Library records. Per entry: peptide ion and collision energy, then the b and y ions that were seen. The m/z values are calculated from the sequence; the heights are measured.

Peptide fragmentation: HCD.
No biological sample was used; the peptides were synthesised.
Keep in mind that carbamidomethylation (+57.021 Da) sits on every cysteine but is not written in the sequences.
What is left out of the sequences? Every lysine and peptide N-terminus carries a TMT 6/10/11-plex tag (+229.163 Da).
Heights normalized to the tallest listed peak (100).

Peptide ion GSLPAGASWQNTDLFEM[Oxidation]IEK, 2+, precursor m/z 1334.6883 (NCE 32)
	287.192 ... 5% [b1]
	374.224 ... 38% [b2]
	376.276 ... 50% [y1]
	487.308 ... 100% [b3]
	505.318 ... 29% [y2]
	584.361 ... 5% [b4]
	618.402 ... 14% [y3]
	655.398 ... 27% [b5]
	712.419 ... 17% [b6]
	765.438 ... 8% [y4]
	783.456 ... 31% [b7]
	870.488 ... 20% [b8]
	894.480 ... 8% [y5]
	1041.549 ... 8% [y6]
	1056.568 ... 9% [b9]
	1154.633 ... 13% [y7]
	1184.626 ... 12% [b10]
	1269.660 ... 2% [y8]
	1298.669 ... 5% [b11]
	1370.708 ... 2% [y9]
	1399.717 ... 2% [b12]
	1484.750 ... 3% [y10]
	1514.744 ... 9% [b13]
	1612.809 ... 2% [y11]
	1627.828 ... 3% [b14]

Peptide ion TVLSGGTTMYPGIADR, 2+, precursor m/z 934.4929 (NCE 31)
	175.119 ... 100% [y1]
	290.146 ... 7% [y2]
	331.218 ... 79% [b1]
	361.183 ... 12% [y3]
	430.286 ... 96% [b2]
	474.267 ... 5% [y4]
	531.289 ... 5% [y5]
	543.370 ... 84% [b3]
	628.341 ... 63% [y6]
	630.402 ... 46% [b4]
	687.424 ... 14% [b5]
	744.445 ... 12% [b6]
	791.405 ... 23% [y7]
	845.493 ... 14% [b7]
	922.445 ... 11% [y8]
	946.541 ... 24% [b8]
	1023.493 ... 10% [y9]
	1077.581 ... 30% [b9]
	1124.541 ... 5% [y10]
	1181.562 ... 10% [y11]
	1238.583 ... 28% [y12]
	1240.645 ... 32% [b10]
	1325.615 ... 33% [y13]
	1438.699 ... 16% [y14]
	1537.768 ... 4% [y15]

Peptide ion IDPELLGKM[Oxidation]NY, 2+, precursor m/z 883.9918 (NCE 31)
	343.254 ... 13% [b1]
	458.281 ... 100% [b2]
	662.916 ... 11% [b8++]
	684.377 ... 9% [b4]
	736.433 ... 5% [b9++]
	793.455 ... 16% [b10++]
	797.461 ... 9% [b5]
	857.439 ... 8% [y5]
	910.545 ... 9% [b6]
	967.566 ... 3% [b7]
	970.523 ... 4% [y6]
	1083.607 ... 4% [y7]
	1309.702 ... 28% [y9]
	1424.729 ... 5% [y10]

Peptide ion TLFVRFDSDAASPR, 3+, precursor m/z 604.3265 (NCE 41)
	175.119 ... 34% [y1]
	272.172 ... 28% [y2]
	331.218 ... 27% [b1]
	359.204 ... 11% [y3]
	423.774 ... 18% [b5++]
	430.241 ... 14% [y4]
	444.302 ... 56% [b2]
	497.308 ... 2% [b6++]
	501.278 ... 100% [y5]
	554.821 ... 51% [b7++]
	561.270 ... 2% [y10++]
	591.370 ... 75% [b3]
	610.805 ... 3% [y11++]
	616.305 ... 14% [y6]
	655.851 ... 95% [b9++]
	684.339 ... 5% [y12++]
	690.439 ... 21% [b4]
	691.369 ... 25% [b10++]
	703.337 ... 49% [y7]
	726.888 ... 16% [b11++]
	740.881 ... 5% [y13++]
	818.364 ... 19% [y8]
	818.930 ... 5% [b13++]
	965.432 ... 19% [y9]
	1310.694 ... 2% [b9]

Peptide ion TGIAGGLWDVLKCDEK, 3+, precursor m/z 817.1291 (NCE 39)
	331.218 ... 43% [b1]
	376.276 ... 65% [y1]
	388.239 ... 63% [b2]
	501.323 ... 75% [b3]
	505.318 ... 100% [y2]
	569.321 ... 26% [y5++]
	572.361 ... 43% [b4]
	620.345 ... 19% [y3]
	625.863 ... 25% [y6++]
	629.382 ... 19% [b5]
	675.397 ... 92% [y7++]
	686.403 ... 39% [b6]
	732.910 ... 13% [y8++]
	780.376 ... 45% [y4]
	799.488 ... 41% [b7]
	825.950 ... 12% [y9++]
	835.506 ... 20% [b12++]
	882.492 ... 2% [y10++]
	911.003 ... 7% [y11++]
	915.521 ... 4% [b13++]
	939.513 ... 14% [y12++]
	973.034 ... 26% [b14++]
	975.032 ... 17% [y13++]
	985.567 ... 9% [b8]
	1031.574 ... 3% [y14++]
	1037.556 ... 8% [b15++]
	1060.085 ... 13% [y15++]
	1100.594 ... 54% [b9]
	1137.634 ... 23% [y5]
	1199.662 ... 9% [b10]
	1250.718 ... 10% [y6]
	1312.746 ... 6% [b11]
	1349.786 ... 4% [y7]
	1464.813 ... 4% [y8]
	1650.893 ... 2% [y9]

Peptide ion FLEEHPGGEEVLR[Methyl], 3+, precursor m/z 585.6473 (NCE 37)
	189.135 ... 22% [y1]
	302.219 ... 4% [y2]
	377.239 ... 18% [b1]
	401.287 ... 9% [y3]
	435.738 ... 49% [y8++]
	443.237 ... 20% [b5++]
	490.323 ... 17% [b2]
	504.267 ... 2% [y9++]
	520.274 ... 2% [b7++]
	530.330 ... 12% [y4]
	548.785 ... 1% [b8++]
	613.306 ... 4% [b9++]
	619.365 ... 52% [b3]
	659.372 ... 5% [y5]
	677.827 ... 8% [b10++]
	716.394 ... 21% [y6]
	727.362 ... 2% [b11++]
	748.408 ... 100% [b4]
	773.415 ... 74% [y7]
	870.468 ... 79% [y8]
	885.467 ... 19% [b5]

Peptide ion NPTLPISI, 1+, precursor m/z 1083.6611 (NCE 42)
	219.134 ... 3% [y2]
	344.213 ... 100% [b1]
	429.271 ... 3% [y4]
	441.266 ... 27% [b2]
	542.314 ... 45% [b3]
	655.398 ... 6% [b4]

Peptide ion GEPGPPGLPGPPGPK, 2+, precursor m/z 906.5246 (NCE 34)
	287.192 ... 9% [b1]
	376.276 ... 4% [y1]
	416.234 ... 100% [b2]
	439.768 ... 5% [y7++]
	473.328 ... 25% [y2]
	513.287 ... 7% [b3]
	530.350 ... 11% [y3]
	570.308 ... 23% [b4]
	573.348 ... 1% [y10++]
	621.874 ... 25% [y11++]
	627.403 ... 22% [y4]
	650.385 ... 2% [y12++]
	667.361 ... 6% [b5]
	698.911 ... 21% [y13++]
	724.456 ... 40% [y5]
	781.477 ... 10% [y6]
	821.435 ... 15% [b7]
	878.530 ... 84% [y7]
	934.520 ... 42% [b8]
	991.614 ... 3% [y8]
	1031.572 ... 1% [b9]
	1048.635 ... 2% [y9]
	1088.594 ... 11% [b10]
	1145.688 ... 4% [y10]
	1242.741 ... 7% [y11]
	1299.762 ... 2% [y12]
	1339.721 ... 2% [b13]
	1396.815 ... 9% [y13]

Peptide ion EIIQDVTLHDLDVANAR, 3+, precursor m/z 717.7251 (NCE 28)
	175.119 ... 18% [y1]
	505.754 ... 100% [y9++]
	530.305 ... 47% [y5]
	562.296 ... 18% [y10++]
	585.381 ... 24% [b3]
	612.820 ... 35% [y11++]
	639.866 ... 35% [b9++]
	645.331 ... 29% [y6]
	662.354 ... 53% [y12++]
	697.380 ... 94% [b10++]
	713.440 ... 12% [b4]
	753.922 ... 24% [b11++]
	758.416 ... 41% [y7]
	811.435 ... 47% [b12++]
	828.466 ... 82% [b5]
	873.442 ... 82% [y8]
	896.488 ... 18% [b14++]
	927.535 ... 24% [b6]
	1010.501 ... 65% [y9]
	1028.583 ... 35% [b7]
	1141.667 ... 29% [b8]

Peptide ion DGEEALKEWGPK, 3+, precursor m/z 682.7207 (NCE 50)
	345.197 ... 97% [b1]
	376.276 ... 66% [y1]
	402.219 ... 22% [b2]
	473.328 ... 61% [y2]
	530.350 ... 57% [y3]
	531.261 ... 70% [b3]
	601.345 ... 12% [b7++]
	660.304 ... 100% [b4]
	665.866 ... 6% [b8++]
	716.429 ... 19% [y4]
	731.341 ... 73% [b5]
	844.425 ... 28% [b6]
	845.472 ... 17% [y5]

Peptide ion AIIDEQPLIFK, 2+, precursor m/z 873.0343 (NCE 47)
	301.207 ... 100% [b1]
	376.276 ... 21% [y1]
	414.291 ... 49% [b2]
	523.344 ... 19% [y2]
	527.375 ... 12% [b3]
	636.428 ... 6% [y3]
	642.402 ... 37% [b4]
	749.512 ... 1% [y4]
	771.445 ... 11% [b5]
	846.565 ... 4% [y5]
	899.504 ... 7% [b6]